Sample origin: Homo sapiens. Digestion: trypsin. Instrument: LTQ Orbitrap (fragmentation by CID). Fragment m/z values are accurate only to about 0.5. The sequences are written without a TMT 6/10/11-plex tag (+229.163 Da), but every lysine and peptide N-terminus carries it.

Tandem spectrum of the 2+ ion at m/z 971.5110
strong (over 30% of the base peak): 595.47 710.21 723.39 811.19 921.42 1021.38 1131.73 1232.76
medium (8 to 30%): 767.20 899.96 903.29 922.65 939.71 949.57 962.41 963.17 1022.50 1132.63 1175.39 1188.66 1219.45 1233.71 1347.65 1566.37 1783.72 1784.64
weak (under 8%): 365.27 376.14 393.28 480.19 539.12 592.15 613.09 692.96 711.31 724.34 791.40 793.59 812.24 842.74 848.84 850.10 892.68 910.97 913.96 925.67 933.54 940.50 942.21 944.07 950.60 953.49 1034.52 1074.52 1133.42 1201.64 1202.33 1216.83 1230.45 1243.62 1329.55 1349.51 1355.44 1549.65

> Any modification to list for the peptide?
No, nothing to report.

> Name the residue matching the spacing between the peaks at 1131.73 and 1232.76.
Measured gap 101.03 versus residue mass 101.05: a match to threonine (T).

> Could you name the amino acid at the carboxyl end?
K, that is, lysine.

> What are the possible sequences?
{"YSDDTPLPTPSYK": 0.99}

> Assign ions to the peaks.
710.21  b4
1232.76  y9
921.42  y6
723.39  y4
1131.73  y8
595.47  b3
1021.38  b7
811.19  b5
1347.65  y10
1219.45  b9
962.41  precursor-H2O++
1233.71  y9 isotope
1022.50  b7 isotope
1132.63  y8 isotope
903.29  y6-H2O
1566.37  b12
711.31  b4 isotope
376.14  y1
393.28  b1
365.27  a1
812.24  b5 isotope
480.19  b2
1201.64  b9-H2O
1034.52  y7
539.12  y2
724.34  y4 isotope
1329.55  y10-H2O

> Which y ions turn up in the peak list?
y1, y2, y4, y6, y7, y8, y9 and y10.

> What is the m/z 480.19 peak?
What appears at m/z 480.19 is b2, namely the first 2 residues (YS), charge 1+.

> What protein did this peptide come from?
Pre-mRNA-splicing factor ATP-dependent RNA helicase PRP16 (DHX38, Q92620), residues 261 to 273.